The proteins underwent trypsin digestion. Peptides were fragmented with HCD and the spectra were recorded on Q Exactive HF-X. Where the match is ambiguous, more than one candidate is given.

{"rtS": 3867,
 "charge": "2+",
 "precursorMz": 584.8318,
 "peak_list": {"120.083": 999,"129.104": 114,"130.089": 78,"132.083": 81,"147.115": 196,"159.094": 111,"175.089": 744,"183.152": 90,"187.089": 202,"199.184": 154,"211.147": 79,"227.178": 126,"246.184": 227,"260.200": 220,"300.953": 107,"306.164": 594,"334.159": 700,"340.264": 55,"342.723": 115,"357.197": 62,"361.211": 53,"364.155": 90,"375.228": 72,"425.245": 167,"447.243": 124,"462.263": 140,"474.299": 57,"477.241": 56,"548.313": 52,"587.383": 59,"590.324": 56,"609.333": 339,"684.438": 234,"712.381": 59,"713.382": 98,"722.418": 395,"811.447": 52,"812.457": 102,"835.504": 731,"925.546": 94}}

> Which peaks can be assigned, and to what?
y1 (147.115), y2 (246.184), y3 (361.211), y4 (462.263), y5 (609.333), y6 (722.418), y7 (835.504), b2 (334.159), b3 (447.243), y1-H2O (129.104), y1-NH3 (130.089), a2 (306.164), int LI-CO (199.184), int LI (227.178), int FTD (364.155), int IFTD (477.241), immonium F (120.083), immonium W (159.094)

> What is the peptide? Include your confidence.
FWLIFTDVK [99%]

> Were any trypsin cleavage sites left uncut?
None were missed.

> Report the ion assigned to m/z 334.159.
The peak at m/z 334.159 belongs to b2, i.e. the first 2 residues (FW), charge 1+.